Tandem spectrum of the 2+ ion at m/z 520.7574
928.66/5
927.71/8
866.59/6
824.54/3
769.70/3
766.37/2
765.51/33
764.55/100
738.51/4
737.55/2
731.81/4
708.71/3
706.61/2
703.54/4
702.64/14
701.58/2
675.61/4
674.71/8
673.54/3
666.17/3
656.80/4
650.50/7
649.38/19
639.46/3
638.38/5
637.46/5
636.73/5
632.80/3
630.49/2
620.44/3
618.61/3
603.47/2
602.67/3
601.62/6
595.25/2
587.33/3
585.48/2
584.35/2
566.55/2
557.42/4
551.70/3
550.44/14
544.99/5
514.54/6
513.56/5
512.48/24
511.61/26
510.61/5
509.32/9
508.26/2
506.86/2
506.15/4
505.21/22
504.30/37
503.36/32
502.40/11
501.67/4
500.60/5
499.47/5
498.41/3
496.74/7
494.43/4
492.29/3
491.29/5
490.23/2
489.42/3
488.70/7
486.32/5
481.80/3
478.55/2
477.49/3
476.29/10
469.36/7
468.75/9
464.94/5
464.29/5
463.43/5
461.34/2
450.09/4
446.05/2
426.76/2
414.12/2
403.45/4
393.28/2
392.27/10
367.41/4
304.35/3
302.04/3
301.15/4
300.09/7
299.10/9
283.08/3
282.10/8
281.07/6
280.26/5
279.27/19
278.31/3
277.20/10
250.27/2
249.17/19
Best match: LYDVM[+15.9949]VER (prob. 0.99)
Mods: oxidation on M5 | Elemental formula: C45H73N11O15S | Monoisotopic mass: 1039.5008 Da | Error: -0.6 ppm | Bonds covered: 6 of 7 | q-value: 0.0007 | Source protein: Uncharacterized protein (SELMODRAFT_439330, D8R3L2) | Species: Selaginella moellendorffii | Observed mass: 1039.500 Da | Residues the ladder does not order: L1-Y2
Annotation: 764.55 -> y6; 765.51 -> y6+i; 649.38 -> y5; 249.17 -> a2; 550.44 -> y4; 277.20 -> b2; 392.27 -> b3; 650.50 -> y5+i; 866.59 -> b7; 638.38 -> b5; 491.29 -> b4; 403.45 -> y3; 620.44 -> b5-H2O; 304.35 -> y2; 737.55 -> b6; 393.28 -> b3+i

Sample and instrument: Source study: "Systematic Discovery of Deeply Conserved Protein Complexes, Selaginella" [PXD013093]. Taxon: Selaginella moellendorffii. Enzymatic digestion was performed using trypsin. MS/MS acquired on Orbitrap Fusion Lumos. Fragments were measured at unit resolution, so match them within 0.5 m/z.